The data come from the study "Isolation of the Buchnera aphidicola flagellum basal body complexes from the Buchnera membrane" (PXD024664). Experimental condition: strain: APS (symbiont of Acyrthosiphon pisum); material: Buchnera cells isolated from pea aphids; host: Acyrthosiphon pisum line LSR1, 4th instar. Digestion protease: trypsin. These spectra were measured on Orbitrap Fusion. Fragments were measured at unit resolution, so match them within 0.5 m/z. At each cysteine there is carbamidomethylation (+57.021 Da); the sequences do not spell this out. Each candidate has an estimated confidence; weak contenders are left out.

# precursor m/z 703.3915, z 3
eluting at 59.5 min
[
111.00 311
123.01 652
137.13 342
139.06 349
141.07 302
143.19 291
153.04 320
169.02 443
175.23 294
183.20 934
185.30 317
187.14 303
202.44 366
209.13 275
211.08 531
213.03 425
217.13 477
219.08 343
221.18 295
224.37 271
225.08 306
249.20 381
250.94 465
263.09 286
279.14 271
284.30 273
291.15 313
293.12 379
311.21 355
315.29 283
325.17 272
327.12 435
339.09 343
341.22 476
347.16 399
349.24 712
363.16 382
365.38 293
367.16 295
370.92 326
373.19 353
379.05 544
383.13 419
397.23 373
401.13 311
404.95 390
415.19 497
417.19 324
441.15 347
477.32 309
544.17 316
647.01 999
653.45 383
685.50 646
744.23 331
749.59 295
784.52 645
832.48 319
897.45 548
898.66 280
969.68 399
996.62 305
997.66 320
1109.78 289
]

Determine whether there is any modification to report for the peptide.
Affirmative: oxidation on M8.

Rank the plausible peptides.
AVPITEAM(+15.99)VAIVLMDHLLR
Match confidence: 99%

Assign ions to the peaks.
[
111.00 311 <?>
123.01 652 <?>
137.13 342 <?>
139.06 349 <?>
141.07 302 <?>
143.19 291 <a2>
153.04 320 <?>
169.02 443 <?>
175.23 294 <y1>
183.20 934 <?>
185.30 317 <?>
187.14 303 <?>
202.44 366 <?>
209.13 275 <?>
211.08 531 <?>
213.03 425 <?>
217.13 477 <?>
219.08 343 <?>
221.18 295 <?>
224.37 271 <?>
225.08 306 <?>
249.20 381 <?>
250.94 465 <?>
263.09 286 <?>
279.14 271 <?>
284.30 273 <?>
291.15 313 <?>
293.12 379 <?>
311.21 355 <?>
315.29 283 <?>
325.17 272 <?>
327.12 435 <?>
339.09 343 <?>
341.22 476 <?>
347.16 399 <?>
349.24 712 <?>
363.16 382 <?>
365.38 293 <?>
367.16 295 <?>
370.92 326 <y9^3>
373.19 353 <?>
379.05 544 <?>
383.13 419 <?>
397.23 373 <?>
401.13 311 <y3>
404.95 390 <?>
415.19 497 <?>
417.19 324 <?>
441.15 347 <?>
477.32 309 <?>
544.17 316 <?>
647.01 999 <y17^3>
653.45 383 <y5>
685.50 646 <?>
744.23 331 <?>
749.59 295 <y13^2>
784.52 645 <y6>
832.48 319 <?>
897.45 548 <y7>
898.66 280 <?>
969.68 399 <y17^2>
996.62 305 <y8>
997.66 320 <?>
1109.78 289 <y9>
]

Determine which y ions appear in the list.
y1, y3, y5, y6, y7, y8, y9, y13 and y17.